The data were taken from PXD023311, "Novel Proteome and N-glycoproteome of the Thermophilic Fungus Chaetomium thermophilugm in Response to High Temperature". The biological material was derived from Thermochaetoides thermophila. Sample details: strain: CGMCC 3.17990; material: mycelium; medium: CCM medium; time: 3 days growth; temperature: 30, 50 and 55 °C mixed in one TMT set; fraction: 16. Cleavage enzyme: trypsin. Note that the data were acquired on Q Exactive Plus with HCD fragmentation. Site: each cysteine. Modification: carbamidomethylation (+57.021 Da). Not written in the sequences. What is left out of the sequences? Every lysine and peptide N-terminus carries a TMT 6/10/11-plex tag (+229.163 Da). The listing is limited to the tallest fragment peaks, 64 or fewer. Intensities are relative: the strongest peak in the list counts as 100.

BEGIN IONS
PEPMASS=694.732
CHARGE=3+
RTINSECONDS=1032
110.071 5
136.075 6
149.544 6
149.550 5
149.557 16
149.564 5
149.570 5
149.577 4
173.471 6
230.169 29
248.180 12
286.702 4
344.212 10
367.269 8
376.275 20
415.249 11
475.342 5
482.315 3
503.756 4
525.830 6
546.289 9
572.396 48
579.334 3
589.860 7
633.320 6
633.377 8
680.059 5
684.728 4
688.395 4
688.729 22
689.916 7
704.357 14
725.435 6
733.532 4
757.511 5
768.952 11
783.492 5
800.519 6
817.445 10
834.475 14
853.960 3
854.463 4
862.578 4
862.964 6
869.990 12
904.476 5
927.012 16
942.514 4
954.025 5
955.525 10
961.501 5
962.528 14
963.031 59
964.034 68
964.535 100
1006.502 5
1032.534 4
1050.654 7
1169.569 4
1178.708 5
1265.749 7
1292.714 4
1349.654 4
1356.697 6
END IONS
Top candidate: NAMSALSGASTEKK
Est. probability: 99%
Other candidates: n/a
Modifications: only the fixed ones
Chemical formula: C80[13C]12H159N20[15N]3O28S
Intensity explained: 36%
Bond coverage: 13 of 13
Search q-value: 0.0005
Measured neutral mass: 2081.174 Da
Order taken from the database: none
Ions assigned: 230.169 intact tag, 344.212 b1+, 367.269 y2++, 376.275 y1+, 415.249 b2+, 482.315 y4++, 525.830 y5++, 546.289 b3+, 589.860 y7++, 633.320 b4+, 633.377 y8++, 688.729 p-H2O+++, 689.916 y9++, 704.357 b5+, 725.435 y10++, 733.532 y2+, 768.952 y11++, 817.445 b6+, 834.475 y12++, 853.960 b13++, 854.463 b13++ iso1, 862.578 y3+, 869.990 y13++, 904.476 b7+, 961.501 b8+, 1032.534 b9+, 1050.654 y5+, 1178.708 y7+, 1265.749 y8+, 1349.654 b12+